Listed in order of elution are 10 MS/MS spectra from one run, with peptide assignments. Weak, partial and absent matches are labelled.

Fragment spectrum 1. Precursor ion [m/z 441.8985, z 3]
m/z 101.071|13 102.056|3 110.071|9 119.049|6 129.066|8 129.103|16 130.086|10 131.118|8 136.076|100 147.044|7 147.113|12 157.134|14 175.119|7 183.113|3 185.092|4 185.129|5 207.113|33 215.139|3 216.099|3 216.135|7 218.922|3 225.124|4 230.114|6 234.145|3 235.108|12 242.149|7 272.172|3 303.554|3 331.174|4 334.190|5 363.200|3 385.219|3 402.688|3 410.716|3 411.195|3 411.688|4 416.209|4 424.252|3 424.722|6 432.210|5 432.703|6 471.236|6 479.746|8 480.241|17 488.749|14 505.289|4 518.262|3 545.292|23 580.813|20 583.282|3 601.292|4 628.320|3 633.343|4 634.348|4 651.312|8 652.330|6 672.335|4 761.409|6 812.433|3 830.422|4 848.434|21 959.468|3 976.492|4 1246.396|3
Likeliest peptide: YALQSQQRW[+15.9949]K
Conf.: moderate, 75%
Peak assignments: 147.11: y1, 505.29: y3, 633.34: y4, 761.41: y5, 848.43: y6, 424.72: y6 2+, 976.49: y7, 488.75: y7 2+, 545.29: y8 2+, 580.81: y9 2+, 235.11: b2, 129.10: y1-H2O, 130.09: y1-NH3, 331.17: y2-H2O, 830.42: y6-H2O, 416.21: y6-NH3 2+, 959.47: y7-NH3, 480.24: y7-NH3 2+, 479.75: b8-NH3 2+, 207.11: a2, 157.13: internal-AL-CO, 185.13: internal-AL, 216.10: internal-QS, 242.15: internal-LQ, 101.07: imm(Q), 136.08: imm(Y)

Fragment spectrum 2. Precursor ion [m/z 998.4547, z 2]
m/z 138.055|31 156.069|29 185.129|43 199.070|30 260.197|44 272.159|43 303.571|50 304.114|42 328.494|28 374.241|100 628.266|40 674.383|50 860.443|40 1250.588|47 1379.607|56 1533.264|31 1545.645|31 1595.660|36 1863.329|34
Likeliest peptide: ALSESQEENM[+15.9949]ADNSVNLK at M+1
Conf.: strong, 90%
Mods: oxidation on M10
Formula: C79H131N23O35S
Monoisotopic mass: 1993.8899 Da
Protein: Integrin alpha-2 (ITGA2, P53710)
Protein's organism: Bos taurus
Peak assignments: 260.20: y2, 374.24: y3, 674.38: y6, 860.44: y8, 1250.59: y11, 1379.61: y12, 185.13: b2, 272.16: b3, 304.11: internal-SES

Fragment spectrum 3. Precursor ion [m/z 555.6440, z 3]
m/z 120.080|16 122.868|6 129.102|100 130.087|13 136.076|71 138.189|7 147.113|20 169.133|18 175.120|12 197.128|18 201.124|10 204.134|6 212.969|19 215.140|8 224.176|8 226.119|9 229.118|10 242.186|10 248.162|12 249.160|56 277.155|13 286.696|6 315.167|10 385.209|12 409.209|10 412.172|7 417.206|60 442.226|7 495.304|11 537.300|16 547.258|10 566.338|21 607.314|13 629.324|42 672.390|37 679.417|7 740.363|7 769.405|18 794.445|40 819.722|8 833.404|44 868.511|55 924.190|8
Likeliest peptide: RLPGAALDIQPQEGAK at M+1
Conf.: strong, 90%
Mods: none
Formula: C72H122N22O23
Monoisotopic mass: 1662.9053 Da
Protein: Rab GTPase-binding effector protein 2 (RABEP2, A4FUG8)
Protein's organism: Bos taurus
Peak assignments: 147.11: y1, 629.32: y6, 315.17: y6 2+, 495.30: b5, 566.34: b6, 679.42: b7, 794.45: b8, 129.10: y1-H2O, 130.09: y1-NH3, 201.12: y2-NH3, 740.36: y7-NH3, 175.12: b3-H2O 2+, 226.12: internal-PGA

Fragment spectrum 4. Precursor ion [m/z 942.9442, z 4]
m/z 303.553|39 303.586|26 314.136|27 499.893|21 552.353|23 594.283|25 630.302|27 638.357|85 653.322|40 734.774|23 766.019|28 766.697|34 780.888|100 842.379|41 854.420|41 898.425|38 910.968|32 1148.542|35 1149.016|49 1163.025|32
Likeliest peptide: TSPGTSVPSEASPTATPESSTSFPSAPASGMSHPPPTAR at M+2
Conf.: weak, 60%
Peak assignments: 638.36: y6, 653.32: y13 2+, 780.89: y16 2+, 854.42: y17 2+, 1148.54: y23 2+, 766.02: y23 3+, 630.30: b7, 314.14: internal-PSE

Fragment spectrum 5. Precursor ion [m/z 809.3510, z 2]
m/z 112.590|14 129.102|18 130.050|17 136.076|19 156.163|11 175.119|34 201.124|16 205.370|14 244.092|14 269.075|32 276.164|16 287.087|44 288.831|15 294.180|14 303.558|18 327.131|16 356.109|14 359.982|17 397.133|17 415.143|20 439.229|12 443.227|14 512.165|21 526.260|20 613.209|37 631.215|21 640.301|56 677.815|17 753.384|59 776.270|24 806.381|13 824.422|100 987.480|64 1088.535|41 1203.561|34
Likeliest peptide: [+27.9949]-EEQDTYALNSYTR
Conf.: strong, 85%
Mods: formylation on the N-terminus
Formula: C68H100N18O28
Monoisotopic mass: 1616.6954 Da
Protein: Acetyl-CoA acetyltransferase, mitochondrial (ACAT1, Q29RZ0)
Protein's organism: Bos taurus
Peak assignments: 175.12: y1, 276.16: y2, 439.23: y3, 526.26: y4, 640.30: y5, 753.38: y6, 824.42: y7, 987.48: y8, 1088.54: y9, 1203.56: y10, 287.09: b2, 415.14: b3, 631.22: b5, 269.08: b2-H2O, 397.13: b3-H2O, 512.17: b4-H2O, 613.21: b5-H2O, 776.27: b6-H2O, 130.05: a1, 244.09: internal-QD, 136.08: imm(Y)

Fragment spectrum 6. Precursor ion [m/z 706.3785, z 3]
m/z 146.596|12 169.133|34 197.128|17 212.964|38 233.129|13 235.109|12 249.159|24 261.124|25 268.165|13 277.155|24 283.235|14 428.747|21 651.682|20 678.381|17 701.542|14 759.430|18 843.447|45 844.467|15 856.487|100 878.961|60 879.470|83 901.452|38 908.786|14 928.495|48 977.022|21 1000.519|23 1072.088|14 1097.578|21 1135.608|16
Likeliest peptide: YPVAGYRPLQDPPSTSLVR at M+1
Conf.: strong, 90%
Mods: none
Formula: C96H150N26O28
Monoisotopic mass: 2115.1113 Da
Protein: E3 ubiquitin-protein ligase RNF123 (RNF123, E1BL26)
Protein's organism: Bos taurus
Peak assignments: 759.43: y7, 856.49: y8, 428.75: y8 2+, 843.45: y15 2+, 878.96: y16 2+, 928.50: y17 2+, 977.02: y18 2+, 651.68: y18 3+, 261.12: b2, 1000.52: b9-NH3, 233.13: a2, 169.13: internal-PV-CO, 197.13: internal-PV, 268.17: internal-PVA, 879.47: y16 2+ isotope

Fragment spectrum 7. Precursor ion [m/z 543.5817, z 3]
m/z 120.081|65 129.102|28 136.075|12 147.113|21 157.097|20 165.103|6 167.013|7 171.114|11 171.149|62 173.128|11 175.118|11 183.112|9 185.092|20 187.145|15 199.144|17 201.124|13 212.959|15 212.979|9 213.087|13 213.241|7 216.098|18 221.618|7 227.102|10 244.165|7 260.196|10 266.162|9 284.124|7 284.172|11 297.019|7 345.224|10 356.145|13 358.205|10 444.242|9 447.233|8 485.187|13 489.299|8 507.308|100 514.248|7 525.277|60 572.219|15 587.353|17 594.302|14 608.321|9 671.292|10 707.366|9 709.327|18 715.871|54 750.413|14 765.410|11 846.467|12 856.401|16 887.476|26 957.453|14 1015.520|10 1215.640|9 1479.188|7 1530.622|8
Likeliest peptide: SPEEEVTFDFYHK at M+1
Conf.: very strong, 99%
Mods: none
Formula: C75H102N16O25
Monoisotopic mass: 1626.7202 Da
Protein: E3 ubiquitin-protein ligase (UBR1, E1BIW0)
Protein's organism: Bos taurus
Peak assignments: 147.11: y1, 284.17: y2, 447.23: y3, 594.30: y4, 709.33: y5, 856.40: y6, 957.45: y7, 185.09: b2, 572.22: b5, 671.29: b6, 129.10: y1-H2O, 266.16: y2-H2O, 157.10: a2, 356.15: internal-PEE, 485.19: internal-PEEE, 120.08: imm(F), 136.08: imm(Y)

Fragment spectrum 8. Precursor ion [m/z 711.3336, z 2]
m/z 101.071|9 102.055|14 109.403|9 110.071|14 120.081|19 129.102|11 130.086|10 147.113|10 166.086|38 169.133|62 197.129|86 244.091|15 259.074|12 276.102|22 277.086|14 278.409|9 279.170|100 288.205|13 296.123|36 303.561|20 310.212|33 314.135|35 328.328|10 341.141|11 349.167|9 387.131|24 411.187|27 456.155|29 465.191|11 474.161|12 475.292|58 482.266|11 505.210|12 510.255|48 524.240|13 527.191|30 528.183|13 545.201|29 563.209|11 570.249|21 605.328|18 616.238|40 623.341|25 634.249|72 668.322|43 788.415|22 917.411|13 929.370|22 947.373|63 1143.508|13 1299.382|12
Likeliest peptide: EM[+15.9949]QSAAPSEPVLF
Conf.: very strong, 99%
Mods: oxidation on M2
Formula: C62H96N14O22S
Monoisotopic mass: 1420.6544 Da
Protein: Oxaloacetate tautomerase FAHD1, mitochondrial (FAHD1, Q2HJ98)
Protein's organism: Bos taurus
Peak assignments: 166.09: y1, 279.17: y2, 475.29: y4, 788.42: y7, 277.09: b2, 563.21: b5, 634.25: b6, 947.37: b9, 1143.51: b11, 259.07: b2-H2O, 387.13: b3-H2O, 474.16: b4-H2O, 545.20: b5-H2O, 570.25: b6-CH4SO, 616.24: b6-H2O, 929.37: b9-H2O, 102.06: a1, 169.13: internal-PV-CO, 197.13: internal-PV, 276.10: internal-M[+15.9949]Q, 296.12: internal-PSE-H2O, 310.21: internal-PVL, 314.14: internal-PSE, 411.19: internal-PSEP, 510.26: internal-PSEPV, 623.34: internal-PSEPVL, 101.07: imm(Q), 120.08: imm(F)

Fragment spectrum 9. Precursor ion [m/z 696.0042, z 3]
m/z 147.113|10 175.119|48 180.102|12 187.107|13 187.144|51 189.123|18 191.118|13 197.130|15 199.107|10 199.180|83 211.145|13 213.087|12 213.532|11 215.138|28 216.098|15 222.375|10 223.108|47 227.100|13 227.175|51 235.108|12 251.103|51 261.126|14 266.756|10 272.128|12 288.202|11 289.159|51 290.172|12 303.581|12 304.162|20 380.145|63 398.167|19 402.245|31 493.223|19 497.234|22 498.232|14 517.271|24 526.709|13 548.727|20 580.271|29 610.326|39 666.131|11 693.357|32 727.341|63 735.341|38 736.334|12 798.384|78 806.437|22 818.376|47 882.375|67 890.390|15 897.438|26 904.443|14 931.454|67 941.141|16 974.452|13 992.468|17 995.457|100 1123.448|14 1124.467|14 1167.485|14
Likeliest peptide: LLFSGASDNSVIM[+15.9949]W[+31.9898]DIGGR
Conf.: strong, 90%
Mods: oxidation on M13 and dioxidation on W14
Formula: C90H140N24O31S
Monoisotopic mass: 2084.9837 Da
Protein: WD repeat and FYVE domain-containing protein 1 (WDFY1, Q2KIY3)
Protein's organism: Bos taurus
Peak assignments: 175.12: y1, 289.16: y3, 402.25: y4, 517.27: y5, 735.34: y6, 882.38: y7, 995.46: y8, 498.23: y8 2+, 227.18: b2, 992.47: b10, 818.38: y7-CH4SO, 974.45: b10-H2O, 199.18: a2, 216.10: internal-SGA

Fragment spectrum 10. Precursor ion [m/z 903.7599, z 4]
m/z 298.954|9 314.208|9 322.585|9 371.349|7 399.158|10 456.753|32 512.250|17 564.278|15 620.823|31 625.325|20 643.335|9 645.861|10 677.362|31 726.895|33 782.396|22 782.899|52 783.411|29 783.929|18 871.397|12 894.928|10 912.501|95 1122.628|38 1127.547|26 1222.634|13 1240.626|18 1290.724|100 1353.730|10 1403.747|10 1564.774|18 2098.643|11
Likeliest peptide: QLAEGLTADDLLLVLISGGGSALLPAPIPPVTLEEK at M+1
Conf.: weak, 60%
Peak assignments: 912.50: y8, 456.75: y8 2+, 1122.63: y10, 1290.72: y12, 645.86: y12 2+, 1127.55: b11, 1240.63: b12, 1353.73: b13, 1222.63: b12-H2O, 314.21: internal-LIS

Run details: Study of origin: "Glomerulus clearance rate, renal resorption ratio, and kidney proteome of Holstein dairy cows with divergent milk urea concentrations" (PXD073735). Sample: Bos taurus. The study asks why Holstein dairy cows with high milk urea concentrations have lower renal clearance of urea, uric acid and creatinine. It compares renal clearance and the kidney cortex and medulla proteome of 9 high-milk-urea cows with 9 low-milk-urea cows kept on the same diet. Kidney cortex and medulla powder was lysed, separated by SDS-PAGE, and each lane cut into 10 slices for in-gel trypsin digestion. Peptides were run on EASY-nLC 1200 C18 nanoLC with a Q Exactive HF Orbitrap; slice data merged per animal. Sample details: strain: German Holstein; material: kidney cortex and medulla; medium: total mixed ration, 15% crude protein. Protease used: trypsin. Instrument for these spectra: Q Exactive HF.